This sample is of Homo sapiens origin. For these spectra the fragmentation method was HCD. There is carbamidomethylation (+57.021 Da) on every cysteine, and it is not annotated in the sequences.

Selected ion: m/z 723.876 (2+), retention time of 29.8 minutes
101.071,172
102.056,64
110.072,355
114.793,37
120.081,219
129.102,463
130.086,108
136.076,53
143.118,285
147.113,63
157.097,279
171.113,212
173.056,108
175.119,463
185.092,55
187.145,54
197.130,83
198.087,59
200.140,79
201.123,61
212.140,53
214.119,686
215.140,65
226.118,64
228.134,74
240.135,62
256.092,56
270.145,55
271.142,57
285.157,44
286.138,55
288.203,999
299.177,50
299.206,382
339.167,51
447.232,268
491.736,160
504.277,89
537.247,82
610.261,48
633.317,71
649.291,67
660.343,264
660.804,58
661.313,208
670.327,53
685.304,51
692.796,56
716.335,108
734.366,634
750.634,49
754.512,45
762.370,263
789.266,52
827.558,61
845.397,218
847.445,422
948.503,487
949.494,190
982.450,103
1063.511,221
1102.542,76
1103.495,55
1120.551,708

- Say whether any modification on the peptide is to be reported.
  Negative.

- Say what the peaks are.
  [(175.119, "y1 +R"), (288.203, "y2 +L"), (504.277, "y4 +TD"), (633.317, "y5 +E"), (734.366, "y6 +T"), (847.445, "y7 +I"), (948.503, "y8 +T"), (1120.551, "y10 +GD"), (157.097, "b2 +VG"), (214.119, "b3 +G"), (1102.542, "y10-H2O"), (129.102, "a2"), (143.118, "internal GL-CO"), (171.113, "internal GL"), (173.056, "internal GD"), (187.145, "internal TI-CO"), (197.130, "internal TI-H2O"), (215.140, "internal TI"), (228.134, "internal GGL"), (285.157, "internal GGLG"), (286.138, "internal LGD"), (102.056, "imm E")]

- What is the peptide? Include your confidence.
  1) VGGLGDTITETDLR - 99%

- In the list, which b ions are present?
  b2 and b3.

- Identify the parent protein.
  Pre-mRNA-splicing factor RBM22 (RBM22, Q9NW64), residues 236 to 249.

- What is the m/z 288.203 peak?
  m/z 288.203 is identified as y2, representing the last 2 residues (LR), charge 1+.

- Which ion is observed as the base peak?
  It is y2 at m/z 288.203: the last 2 residues (LR), charge 1+.